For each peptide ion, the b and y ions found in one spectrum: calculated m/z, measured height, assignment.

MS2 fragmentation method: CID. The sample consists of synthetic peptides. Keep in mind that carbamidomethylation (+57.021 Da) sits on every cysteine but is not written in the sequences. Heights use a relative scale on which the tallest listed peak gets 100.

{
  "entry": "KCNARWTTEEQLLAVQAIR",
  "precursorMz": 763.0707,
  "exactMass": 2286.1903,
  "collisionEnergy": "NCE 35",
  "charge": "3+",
  "ions": [[1080.055, 100.0, "y18++"], [657.404, 74.0, "y6"], [816.393, 71.0, "b6"], [770.488, 51.0, "y7"], [702.820, 50.0, "b11++"], [851.422, 43.0, "b14++"], [586.367, 38.0, "y5"], [1000.505, 28.0, "b17++"], [883.572, 26.0, "y8"], [487.299, 15.0, "y4"], [574.269, 14.0, "b9++"], [459.224, 13.0, "b7++"], [736.409, 13.0, "y13++"], [900.957, 13.0, "b15++"], [964.986, 13.0, "b16++"], [630.314, 11.0, "b5"], [638.791, 10.0, "b10++"], [1011.631, 9.0, "y9"], [1057.047, 9.0, "b18++"], [288.203, 8.0, "y2"], [359.240, 7.0, "y3"], [685.886, 6.0, "y12++"], [829.449, 6.0, "y14++"], [1140.674, 6.0, "y10"], [1276.574, 6.0, "b10"], [635.362, 5.0, "y11++"], [907.500, 5.0, "y15++"], [570.840, 4.0, "y10++"], [917.441, 4.0, "b7"], [943.018, 4.0, "y16++"], [1018.489, 4.0, "b8"], [1147.531, 4.0, "b9"], [474.213, 3.0, "b4"], [509.748, 3.0, "b8++"], [385.748, 2.0, "y7++"], [408.700, 2.0, "b6++"], [442.290, 2.0, "y8++"], [506.319, 2.0, "y9++"], [1370.764, 2.0, "y12"], [289.133, 1.0, "b2"], [315.661, 1.0, "b5++"], [1404.632, 1.0, "b11"]]
}

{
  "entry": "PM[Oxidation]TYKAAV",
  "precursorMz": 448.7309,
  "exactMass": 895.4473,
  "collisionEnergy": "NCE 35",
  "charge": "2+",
  "ions": [[390.191, 100.0, "b7++"], [652.366, 84.4, "y6"], [346.143, 46.9, "b3"], [245.095, 42.2, "b2"], [354.673, 25.0, "b6++"], [637.301, 25.0, "b5"], [708.339, 18.8, "b6"], [779.376, 18.8, "b7"], [509.206, 17.2, "b4"], [799.402, 17.2, "y7"], [189.123, 15.6, "y2"], [551.319, 15.6, "y5"], [319.154, 6.2, "b5++"], [388.255, 6.2, "y4"], [400.205, 6.2, "y7++"], [260.160, 3.1, "y3"]]
}

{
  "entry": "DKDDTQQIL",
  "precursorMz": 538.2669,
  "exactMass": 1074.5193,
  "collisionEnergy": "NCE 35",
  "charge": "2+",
  "ions": [[472.720, 100.0, "b8++"], [831.348, 38.0, "b7"], [944.432, 33.0, "b8"], [832.405, 17.0, "y7"], [416.178, 14.0, "b7++"], [474.183, 13.0, "b4"], [501.303, 13.0, "y4"], [703.289, 13.0, "b6"], [245.186, 12.0, "y2"], [373.245, 12.0, "y3"], [244.129, 11.0, "b2"], [575.231, 9.0, "b5"], [480.753, 3.0, "y8++"], [602.351, 3.0, "y5"], [359.156, 2.0, "b3"], [717.378, 2.0, "y6"], [288.119, 1.0, "b5++"], [352.148, 1.0, "b6++"]]
}

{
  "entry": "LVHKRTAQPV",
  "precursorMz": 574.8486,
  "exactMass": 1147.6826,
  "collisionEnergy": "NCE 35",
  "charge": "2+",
  "ions": [[468.772, 100.0, "y8++"], [934.558, 68.0, "b8"], [467.783, 34.0, "b8++"], [215.139, 32.0, "y2"], [516.309, 13.0, "b9++"], [799.478, 13.0, "y7"], [671.383, 11.0, "y6"], [350.219, 10.0, "b3"], [518.307, 7.0, "y9++"], [806.500, 7.0, "b7"], [936.537, 7.0, "y8"], [478.314, 6.0, "b4"], [634.415, 3.0, "b5"], [735.462, 2.0, "b6"], [213.160, 1.0, "b2"], [343.198, 1.0, "y3"]]
}

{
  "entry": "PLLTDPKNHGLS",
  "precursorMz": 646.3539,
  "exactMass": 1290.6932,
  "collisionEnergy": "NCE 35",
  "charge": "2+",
  "ions": [[593.833, 100.0, "b11++"], [541.285, 95.0, "y10++"], [752.405, 52.0, "y7"], [540.303, 41.0, "b5"], [637.356, 36.0, "b6"], [968.480, 15.0, "y9"], [537.291, 14.0, "b10++"], [1081.564, 13.0, "y10"], [484.743, 9.0, "y9++"], [867.432, 9.0, "y8"], [211.144, 8.0, "b2"], [508.780, 8.0, "b9++"], [597.828, 8.0, "y11++"], [324.228, 7.0, "b3"], [1016.552, 5.0, "b9"], [376.706, 4.0, "y7++"], [413.214, 4.0, "y4"], [425.276, 4.0, "b4"], [527.257, 3.0, "y5"], [383.229, 2.0, "b7++"], [434.220, 2.0, "y8++"], [440.250, 2.0, "b8++"], [765.451, 2.0, "b7"], [879.493, 2.0, "b8"], [655.352, 1.0, "y6"], [1073.574, 1.0, "b10"]]
}

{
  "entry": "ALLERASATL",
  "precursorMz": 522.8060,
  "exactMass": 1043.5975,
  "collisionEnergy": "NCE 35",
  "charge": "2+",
  "ions": [[457.259, 100.0, "b9++"], [391.219, 83.0, "y4"], [812.462, 48.0, "b8"], [233.150, 29.0, "y2"], [741.425, 26.0, "b7"], [860.484, 26.0, "y8"], [430.745, 23.0, "y8++"], [487.287, 19.0, "y9++"], [913.510, 19.0, "b9"], [747.400, 16.0, "y7"], [304.187, 10.0, "y3"], [583.356, 10.0, "b5"], [618.357, 10.0, "y6"], [185.128, 9.0, "b2"], [374.203, 9.0, "y7++"], [427.255, 9.0, "b4"], [654.393, 8.0, "b6"], [462.256, 7.0, "y5"], [406.735, 6.0, "b8++"], [327.700, 3.0, "b6++"], [298.213, 2.0, "b3"], [371.216, 2.0, "b7++"], [292.182, 1.0, "b5++"]]
}

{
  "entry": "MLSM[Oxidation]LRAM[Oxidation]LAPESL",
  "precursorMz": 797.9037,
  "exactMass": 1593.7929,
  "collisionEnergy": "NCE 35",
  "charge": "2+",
  "ions": [[1150.578, 100.0, "b10"], [445.229, 49.0, "y4"], [1079.541, 17.0, "b9"], [688.840, 14.0, "b12++"], [732.383, 11.0, "y13++"], [516.266, 10.0, "y5"], [966.457, 5.0, "b8"], [748.384, 4.0, "b6"], [575.793, 3.0, "b10++"], [675.841, 3.0, "y12++"], [776.386, 3.0, "y7"], [1003.524, 3.0, "y9"], [624.319, 2.0, "b11++"], [629.350, 2.0, "y6"], [819.422, 2.0, "b7"], [847.423, 2.0, "y8"], [592.283, 1.0, "b5"], [632.325, 1.0, "y11++"], [1116.608, 1.0, "y10"]]
}

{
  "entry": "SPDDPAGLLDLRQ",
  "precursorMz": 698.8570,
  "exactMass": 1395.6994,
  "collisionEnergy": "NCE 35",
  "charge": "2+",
  "ions": [[982.568, 100.0, "y9"], [416.262, 47.0, "y3"], [415.146, 41.0, "b4"], [644.373, 31.0, "y5"], [981.452, 30.0, "b10"], [814.478, 25.0, "y7"], [531.289, 21.0, "y4"], [753.341, 19.0, "b8"], [625.822, 18.0, "b12++"], [491.788, 12.0, "y9++"], [655.341, 12.0, "y12++"], [866.425, 11.0, "b9"], [757.457, 9.0, "y6"], [885.515, 9.0, "y8"], [1097.595, 9.0, "y10"], [583.236, 8.0, "b6"], [300.119, 7.0, "b3"], [1212.622, 6.0, "y11"], [1250.638, 6.0, "b12"], [303.178, 5.0, "y2"], [640.257, 4.0, "b7"], [1094.536, 4.0, "b11"], [549.301, 3.0, "y10++"], [512.199, 1.0, "b5"]]
}

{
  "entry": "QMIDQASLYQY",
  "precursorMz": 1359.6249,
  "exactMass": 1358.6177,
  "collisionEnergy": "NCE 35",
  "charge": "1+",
  "ions": [[1050.492, 100.0, "b9"], [1178.551, 91.8, "b10"], [887.429, 60.6, "b8"], [774.345, 18.0, "b7"], [687.313, 16.4, "b6"], [872.415, 16.4, "y7"], [987.442, 14.8, "y8"], [488.217, 8.2, "b4"], [673.319, 8.2, "y5"], [1100.526, 8.2, "y9"], [616.276, 6.6, "b5"], [744.356, 6.6, "y6"], [473.203, 3.3, "y3"], [1231.566, 1.6, "y10"]]
}

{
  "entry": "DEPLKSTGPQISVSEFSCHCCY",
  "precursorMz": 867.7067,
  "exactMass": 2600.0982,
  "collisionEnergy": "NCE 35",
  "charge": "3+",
  "ions": [[1130.504, 100.0, "b20++"], [1210.519, 85.0, "b21++"], [886.264, 83.0, "y6"], [1249.407, 69.0, "y9"], [1050.489, 62.0, "b19++"], [901.944, 57.0, "b17++"], [1033.333, 56.0, "y7"], [887.355, 54.0, "y14++"], [799.232, 50.0, "y5"], [784.894, 47.0, "b15++"], [676.856, 37.0, "b13++"], [639.201, 33.0, "y4"], [981.959, 29.0, "b18++"], [1166.605, 26.0, "b11"], [627.322, 24.0, "b12++"], [1179.022, 24.0, "y20++"], [771.388, 22.0, "b7"], [583.309, 20.0, "b5"], [1162.375, 20.0, "y8"], [718.257, 18.0, "y11++"], [625.207, 17.0, "y9++"], [720.372, 17.0, "b14++"], [858.428, 16.0, "b16++"], [1053.521, 16.0, "b10"], [670.341, 15.0, "b6"], [342.130, 14.0, "b3"], [527.264, 13.0, "b10++"], [828.410, 11.0, "b8"], [502.142, 10.0, "y3"], [925.463, 10.0, "b9"], [1352.706, 10.0, "b13"], [1435.508, 10.0, "y11"], [915.866, 8.0, "y15++"], [455.214, 7.0, "b4"], [517.170, 7.0, "y7++"], [838.829, 7.0, "y13++"], [1253.637, 7.0, "b12"], [1348.475, 7.0, "y10"], [1009.906, 6.0, "y17++"], [774.799, 5.0, "y12++"], [966.390, 5.0, "y16++"], [1073.953, 5.0, "y18++"], [674.741, 4.0, "y10++"], [463.235, 2.0, "b9++"], [581.691, 2.0, "y8++"], [1439.738, 2.0, "b14"], [245.077, 1.0, "b2"], [386.198, 1.0, "b7++"]]
}